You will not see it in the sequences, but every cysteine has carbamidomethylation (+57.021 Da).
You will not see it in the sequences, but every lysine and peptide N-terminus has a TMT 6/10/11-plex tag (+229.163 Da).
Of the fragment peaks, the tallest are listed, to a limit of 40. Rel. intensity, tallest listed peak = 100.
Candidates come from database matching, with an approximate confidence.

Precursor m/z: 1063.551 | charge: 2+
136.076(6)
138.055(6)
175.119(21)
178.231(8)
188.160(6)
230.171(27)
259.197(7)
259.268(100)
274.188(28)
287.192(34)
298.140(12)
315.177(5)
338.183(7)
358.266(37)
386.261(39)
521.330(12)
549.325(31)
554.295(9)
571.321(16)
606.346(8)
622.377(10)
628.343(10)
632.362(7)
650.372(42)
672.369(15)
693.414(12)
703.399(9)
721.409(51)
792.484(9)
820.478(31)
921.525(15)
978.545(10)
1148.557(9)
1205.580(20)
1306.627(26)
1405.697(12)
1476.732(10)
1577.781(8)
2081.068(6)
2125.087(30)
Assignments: y1 +R at 175.119 | y2 +V at 274.188 | y5 +PAE at 571.321 | y6 +T at 672.369 | y10 at 1148.557 | y11 +G at 1205.580 | y12 +T at 1306.627 | y13 +V at 1405.697 | y14 +A at 1476.732 | y15 +T at 1577.781 | b1 +G at 287.192 | b2 +V at 386.261 | b3 +Y at 549.325 | b4 +T at 650.372 | b5 +A at 721.409 | b6 +V at 820.478 | b7 +T at 921.525 | b8 +G at 978.545 | y5-NH3 at 554.295 | b4-H2O at 632.362 | b5-H2O at 703.399 | a1 at 259.197 | a2 at 358.266 | a3 at 521.330 | a4 at 622.377 | a5 at 693.414 | a6 at 792.484 | internal PAE at 298.140 | imm Y at 136.076 | whole tag at 230.171
Top candidate: GVYTAVTGPSYETPAEVR [99%]
Mods: only the fixed ones | Calculated monoisotopic mass: 2125.0894 Da | Share of listed intensity explained: 76% | Cleavages seen: 12 of 17 | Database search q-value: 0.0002 | From protein: Purine nucleoside phosphorylase 1 (punA, P46354) | Species: Bacillus subtilis | Observed mass: 2125.087 Da

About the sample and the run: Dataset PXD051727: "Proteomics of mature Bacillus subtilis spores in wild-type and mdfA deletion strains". The analysed material came from Bacillus subtilis PY79. Sample details: strain: PY79; material: mature spores; extract: high pH reversed-phase peptide fraction; fraction: 2. For digestion, trypsin was used. Instrument used: Orbitrap Fusion.